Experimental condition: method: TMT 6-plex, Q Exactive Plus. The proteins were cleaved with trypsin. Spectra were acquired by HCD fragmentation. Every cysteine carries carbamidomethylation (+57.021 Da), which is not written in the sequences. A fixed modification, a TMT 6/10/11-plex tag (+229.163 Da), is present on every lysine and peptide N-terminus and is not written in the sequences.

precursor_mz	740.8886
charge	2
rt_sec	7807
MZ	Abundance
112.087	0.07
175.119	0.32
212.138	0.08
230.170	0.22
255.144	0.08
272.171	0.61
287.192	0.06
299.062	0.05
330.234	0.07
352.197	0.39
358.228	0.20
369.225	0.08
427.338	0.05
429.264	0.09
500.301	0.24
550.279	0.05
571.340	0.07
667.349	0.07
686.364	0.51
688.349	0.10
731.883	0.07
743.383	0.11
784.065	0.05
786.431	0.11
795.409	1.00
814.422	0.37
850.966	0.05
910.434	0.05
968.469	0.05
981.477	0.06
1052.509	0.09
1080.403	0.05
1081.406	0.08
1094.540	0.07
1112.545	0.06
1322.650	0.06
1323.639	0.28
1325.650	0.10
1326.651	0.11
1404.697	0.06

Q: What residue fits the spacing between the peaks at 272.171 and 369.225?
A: The distance between the peaks is 97.054, which fits the residue mass of proline (P), 97.053.

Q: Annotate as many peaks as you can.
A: 175.119 -> y_1, 272.171 -> y_2, 369.225 -> y_3, 667.349 -> y_6, 795.409 -> y_8, 910.434 -> y_9, 981.477 -> y_10, 1052.509 -> y_11, 287.192 -> b_1, 358.228 -> b_2, 429.264 -> b_3, 500.301 -> b_4, 571.340 -> b_5, 686.364 -> b_6, 743.383 -> b_7, 814.422 -> b_8, 1112.545 -> b_11, 255.144 -> y_2-NH3, 352.197 -> y_3-NH3, 1094.540 -> b_11-H2O, 330.234 -> a_2, 786.431 -> a_8, 731.883 -> precursor-H2O^2+, 112.087 -> immonium R-NH3, 230.170 -> tag ion

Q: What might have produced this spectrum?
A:
1) GAAAAN[Deamidated]GAPNSPPR - very high